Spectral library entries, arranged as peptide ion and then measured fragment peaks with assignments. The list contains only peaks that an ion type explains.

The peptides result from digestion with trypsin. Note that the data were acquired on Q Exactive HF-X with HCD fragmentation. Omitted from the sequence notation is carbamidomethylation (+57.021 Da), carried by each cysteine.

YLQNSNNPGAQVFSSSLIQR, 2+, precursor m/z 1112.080
1389.7654 (100%) [y13+];
937.5237 (42%) [y8+];
790.4547 (32%) [y7+];
303.1813 (27%) [y2+];
1036.5924 (25%) [y9+];
1164.6511 (25%) [y10+];
817.3577 (21%) [b7-NH3+];
416.2669 (18%) [y3+];
175.1213 (17%) [y1+];
834.3849 (16%) [b7+];
1503.8098 (14%) [y14+];
405.2184 (13%) [b3+];
249.1628 (13%) [a2+];
616.3875 (13%) [y5+];
1235.6930 (11%) [y11+];
1292.7114 (11%) [y12+];
101.0727 (11%) [immonium Q];
695.3883 (10%) [y13++];
136.0774 (10%) [immonium Y];
243.1126 (9%) [int. QN];
277.1578 (9%) [b2+];
519.2632 (8%) [b4+];
1103.5635 (8%) [parent-NH3++];
529.3528 (7%) [y4+];
1617.8448 (7%) [y15+];
606.2963 (6%) [b5+];
1704.8921 (6%) [y16+];
720.3472 (5%) [b6+];
430.1709 (5%) [int. NSNN];
1372.7405 (5%) [y13-NH3+];
965.4913 (5%) [y18-NH3++];
354.1827 (5%) [int. PGAQ];
242.1538 (4%) [int. LQ];
1042.4648 (4%) [b10-NH3+];
702.3273 (4%) [b6-H2O+];
330.1453 (4%) [int. QNS];
1059.4932 (4%) [b10+];
1818.9376 (3%) [y17+]
P(correct): 0.99

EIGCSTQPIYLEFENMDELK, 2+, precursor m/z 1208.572
1640.8104 (100%) [y13+];
442.1814 (85%) [b4-H2O+];
136.0776 (70%) [immonium Y];
1155.5236 (63%) [y9+ isotope];
1268.6074 (60%) [y10+ isotope];
147.1148 (57%) [y1+];
260.2005 (54%) [y2+];
1025.4772 (54%) [y8+];
749.3599 (49%) [y6+];
1154.5210 (47%) [y9+];
1267.6072 (44%) [y10+];
1430.6805 (42%) [y11+];
215.1419 (38%) [a2+];
630.2650 (30%) [b6-H2O+];
243.1371 (30%) [b2+];
758.3215 (29%) [b7-H2O+];
460.1901 (28%) [b4+];
878.4058 (27%) [y7+];
504.2748 (26%) [y4+]
P(correct): 0.99

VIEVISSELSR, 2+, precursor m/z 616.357
185.1673 (100%) [a2+];
1019.5496 (91%) [y9+];
791.4355 (74%) [y7+];
678.3505 (73%) [y6+];
213.1626 (65%) [b2+];
342.2068 (58%) [b3+];
890.5044 (42%) [y8+];
441.2766 (20%) [b4+];
591.3184 (19%) [y5+];
201.1258 (13%) [int. IS];
229.1216 (8%) [int. EV];
243.1372 (8%) [int. IE];
1001.5436 (7%) [y9-H2O+];
175.1217 (7%) [y1+];
375.2400 (6%) [y3+];
413.2812 (6%) [a4+];
504.2869 (5%) [y4+];
262.1546 (4%) [y2+];
1132.6433 (4%) [y10+];
183.1150 (4%) [int. IS-H2O];
455.2918 (3%) [int. IEVI];
324.1966 (3%) [b3-H2O+];
215.1423 (3%) [int. IE-CO];
314.2121 (3%) [a3+];
173.1311 (2%) [int. IS-CO];
660.3433 (2%) [y6-H2O+];
211.1106 (1%) [int. EV-H2O];
102.0567 (1%) [immonium E];
872.4935 (1%) [y8-H2O+]
P(correct): 0.99